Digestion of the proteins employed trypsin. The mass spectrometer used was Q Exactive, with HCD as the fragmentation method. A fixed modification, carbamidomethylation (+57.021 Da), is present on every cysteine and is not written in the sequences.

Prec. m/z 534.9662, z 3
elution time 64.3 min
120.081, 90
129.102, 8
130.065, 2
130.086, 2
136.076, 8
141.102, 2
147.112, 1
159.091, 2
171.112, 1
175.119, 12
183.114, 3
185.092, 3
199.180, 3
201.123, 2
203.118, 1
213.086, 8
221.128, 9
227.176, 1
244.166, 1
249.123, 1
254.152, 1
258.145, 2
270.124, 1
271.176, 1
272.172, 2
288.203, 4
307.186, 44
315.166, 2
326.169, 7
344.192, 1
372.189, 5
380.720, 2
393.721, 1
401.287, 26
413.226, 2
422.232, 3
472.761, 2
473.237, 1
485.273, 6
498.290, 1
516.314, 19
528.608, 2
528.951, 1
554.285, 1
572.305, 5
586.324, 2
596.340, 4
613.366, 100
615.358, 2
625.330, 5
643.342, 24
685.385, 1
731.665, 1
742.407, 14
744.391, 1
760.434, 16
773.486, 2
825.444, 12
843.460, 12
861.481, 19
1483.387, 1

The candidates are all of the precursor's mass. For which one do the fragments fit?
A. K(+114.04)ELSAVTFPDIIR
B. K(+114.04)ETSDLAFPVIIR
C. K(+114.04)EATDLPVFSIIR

Selected: A, K(+114.04)ELSAVTFPDIIR. Matched b and y ions: 16 for A, 5 for B and 4 for C.

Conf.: confident, 99%
Annotation: imm. F 120.081 | internal AV 171.112 | y(1) 175.119 | internal LS-H2O 183.114 | internal PD-CO 185.092 | internal II-CO 199.180 | internal LS 201.123 | internal PD 213.086 | internal TF-CO 221.128 | internal II 227.176 | internal TF 249.123 | internal SAV 258.145 | y(2)-NH3 271.176 | y(2) 288.203 | y(5)++ 307.186 | internal PDI 326.169 | a(2) 344.192 | b(2) 372.189 | y(6)++ 380.720 | y(3) 401.287 | b(7)-H2O++ 413.226 | b(7)++ 422.232 | internal FPDI 473.237 | b(3) 485.273 | y(4) 516.314 | b(4) 572.305 | y(5)-NH3 596.340 | y(5) 613.366 | b(5)-H2O 625.330 | b(5) 643.342 | b(6) 742.407 | y(6) 760.434 | b(7)-H2O 825.444 | b(7) 843.460 | y(7) 861.481